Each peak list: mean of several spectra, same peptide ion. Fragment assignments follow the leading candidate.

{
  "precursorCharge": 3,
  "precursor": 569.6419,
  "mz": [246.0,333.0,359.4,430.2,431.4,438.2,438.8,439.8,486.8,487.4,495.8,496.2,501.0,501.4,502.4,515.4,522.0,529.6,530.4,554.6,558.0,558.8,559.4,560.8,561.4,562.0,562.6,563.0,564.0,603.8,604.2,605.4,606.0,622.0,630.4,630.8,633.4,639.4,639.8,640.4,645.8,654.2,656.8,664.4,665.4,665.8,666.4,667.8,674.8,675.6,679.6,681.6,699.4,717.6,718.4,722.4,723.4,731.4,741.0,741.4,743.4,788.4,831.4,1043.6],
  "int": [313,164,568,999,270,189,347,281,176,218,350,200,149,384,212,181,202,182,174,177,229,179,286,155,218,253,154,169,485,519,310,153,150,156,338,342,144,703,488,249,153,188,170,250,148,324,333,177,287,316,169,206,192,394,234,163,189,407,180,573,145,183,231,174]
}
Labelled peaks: y2 +AR at 246.0; y3 +I at 359.4; y4 +A at 430.2; y5 +A at 501.4; y6 +Y at 664.4; y8 2+ +PD at 438.8; y9 2+ +N at 495.8; y13 2+ at 741.0; b6 at 717.6; b7 +N at 831.4; b9 +PD at 1043.6; b10 2+ +Y at 603.8; b11 2+ +A at 639.4; b12 2+ +A at 674.8; b13 2+ +I at 731.4; b6-H2O at 699.4; b11-H2O 2+ at 630.4; parent-H2O 3+ at 564.0; y4 M+1 at 431.4; b6 M+1 at 718.4
Sequences that fit:
* LITLEFNPDYAAIAR (confidence 99%)
Modifications: none | Chemical formula: C79H123N19O23 | Calculated mass: 1705.9039 Da | Bond coverage: 8 of 14 | Source protein: Catechol O-methyltransferase A (comta, F4ZGF2) | Order taken from the database: T3-F6, P8-D9, A14-R15

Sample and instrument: organism=Danio rerio. How were the ions fragmented? By CID. The fragment scans are low resolution (about ±0.5 m/z).